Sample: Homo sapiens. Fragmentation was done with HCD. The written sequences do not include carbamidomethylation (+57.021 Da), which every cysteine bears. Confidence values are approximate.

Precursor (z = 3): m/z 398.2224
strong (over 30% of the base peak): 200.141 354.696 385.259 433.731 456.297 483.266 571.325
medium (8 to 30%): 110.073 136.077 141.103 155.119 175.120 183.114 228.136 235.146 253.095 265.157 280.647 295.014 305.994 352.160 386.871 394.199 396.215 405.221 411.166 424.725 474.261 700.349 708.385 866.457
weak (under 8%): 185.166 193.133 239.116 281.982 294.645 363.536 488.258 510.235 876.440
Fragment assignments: 110.07 is immonium H; 175.12 is y1+; 193.13 is y3++; 200.14 is a2+; 228.14 is b2+; 239.12 is int(TH); 253.10 is int(HD); 354.70 is y6++; 385.26 is y3+; 396.22 is y7-H2O++; 405.22 is y7++; 411.17 is int(GTHD); 424.73 is y8-H2O++; 433.73 is y8++; 456.30 is y4+; 474.26 is y9-H2O++; 483.27 is y9++; 571.33 is y5+; 708.39 is y6+; 866.46 is y8+
Leading candidate: NLVGTHDAPIR 0.99
Calculated mass: 1191.6360 Da
Organism: Homo sapiens
Neutral mass: 1191.645 Da
Residues whose order the peaks leave open: N1-L2, P9-I10